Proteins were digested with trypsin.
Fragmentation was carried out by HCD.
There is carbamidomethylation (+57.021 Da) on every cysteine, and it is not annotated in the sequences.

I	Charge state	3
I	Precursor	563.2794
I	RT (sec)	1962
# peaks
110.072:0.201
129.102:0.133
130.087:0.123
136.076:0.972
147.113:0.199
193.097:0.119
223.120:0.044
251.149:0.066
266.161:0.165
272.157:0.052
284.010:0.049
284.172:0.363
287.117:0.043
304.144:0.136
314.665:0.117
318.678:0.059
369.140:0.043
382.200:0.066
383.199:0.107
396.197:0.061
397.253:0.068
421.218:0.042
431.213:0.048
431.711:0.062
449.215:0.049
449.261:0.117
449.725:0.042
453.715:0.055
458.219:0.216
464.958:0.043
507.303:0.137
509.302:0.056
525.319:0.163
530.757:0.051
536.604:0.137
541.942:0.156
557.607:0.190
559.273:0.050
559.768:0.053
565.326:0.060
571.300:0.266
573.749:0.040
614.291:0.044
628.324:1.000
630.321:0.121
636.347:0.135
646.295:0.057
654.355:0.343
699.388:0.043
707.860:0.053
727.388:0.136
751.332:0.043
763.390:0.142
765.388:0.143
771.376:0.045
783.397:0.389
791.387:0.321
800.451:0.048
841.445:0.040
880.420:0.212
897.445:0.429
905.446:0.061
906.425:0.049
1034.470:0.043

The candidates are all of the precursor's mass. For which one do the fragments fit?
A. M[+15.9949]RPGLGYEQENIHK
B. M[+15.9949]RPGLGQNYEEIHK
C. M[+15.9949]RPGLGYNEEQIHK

Option C: M[+15.9949]RPGLGYNEEQIHK. Matching the b and y ions to the spectrum gives 15 for A, 12 for B and 18 for C.

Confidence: 0.99
Annotated peaks: 110.07: imm. H, 129.10: y(1)-H2O, 130.09: y(1)-NH3, 136.08: imm. Y, 147.11: y(1), 251.15: int(IH), 266.16: y(2)-H2O, 284.17: y(2), 287.12: b(2)-NH3, 304.14: b(2), 314.67: b(6)++, 318.68: y(5)-H2O++, 383.20: y(6)-H2O++, 396.20: b(7)++, 397.25: y(3), 458.22: b(4), 507.30: y(4)-H2O, 525.32: y(4), 530.76: y(8)++, 557.61: p-NH3+++, 559.27: y(9)++, 571.30: b(5), 573.75: b(10)-NH3++, 628.32: b(6), 636.35: y(5)-H2O, 646.30: b(11)++, 654.36: y(5), 727.39: b(7)-CH4SO, 763.39: a(7), 765.39: y(6)-H2O, 783.40: y(6), 791.39: b(7), 880.42: y(7)-NH3, 897.45: y(7), 1034.47: b(9)